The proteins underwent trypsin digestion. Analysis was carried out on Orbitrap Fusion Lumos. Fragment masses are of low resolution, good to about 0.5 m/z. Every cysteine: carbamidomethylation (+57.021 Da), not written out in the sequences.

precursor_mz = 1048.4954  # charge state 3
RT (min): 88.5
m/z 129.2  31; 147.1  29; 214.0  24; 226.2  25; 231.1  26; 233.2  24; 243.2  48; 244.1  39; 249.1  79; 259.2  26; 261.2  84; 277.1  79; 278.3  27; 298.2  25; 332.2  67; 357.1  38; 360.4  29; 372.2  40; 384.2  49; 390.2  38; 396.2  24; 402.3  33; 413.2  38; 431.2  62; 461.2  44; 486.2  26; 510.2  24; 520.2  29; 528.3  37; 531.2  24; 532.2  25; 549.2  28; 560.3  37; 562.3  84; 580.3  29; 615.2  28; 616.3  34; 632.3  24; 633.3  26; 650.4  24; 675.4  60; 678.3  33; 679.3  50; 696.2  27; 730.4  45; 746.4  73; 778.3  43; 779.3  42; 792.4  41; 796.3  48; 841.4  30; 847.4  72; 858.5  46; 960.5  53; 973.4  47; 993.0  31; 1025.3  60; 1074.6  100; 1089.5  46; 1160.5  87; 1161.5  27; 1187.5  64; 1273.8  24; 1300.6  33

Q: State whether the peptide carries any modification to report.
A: Yes. To be listed: oxidation on M5 and oxidation on M17.

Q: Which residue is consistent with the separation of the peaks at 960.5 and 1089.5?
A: The peaks are 129.0 apart, matching glutamate (E) with residue mass 129.0.

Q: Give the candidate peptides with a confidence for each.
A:
* ADNTM(+15.99)FIGNDPVTDDTM(+15.99)IAELTALTEGKK (confidence 0.99)

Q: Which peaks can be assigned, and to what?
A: 147.1 is y1 +K, 332.2 is y3 +GK, 461.2 is y4 +E, 231.1 is y4²⁺, 562.3 is y5 +T, 675.4 is y6 +L, 746.4 is y7 +A, 847.4 is y8 +T, 960.5 is y9 +L, 1089.5 is y10 +E, 1160.5 is y11 +A, 1273.8 is y12 +I, 1025.3 is y19²⁺, 402.3 is b4, 549.2 is b5 +M(+15.99), 696.2 is b6 +F, 384.2 is b4-H2O, 531.2 is b5-H2O, 532.2 is b5-NH3, 1161.5 is y11 isotope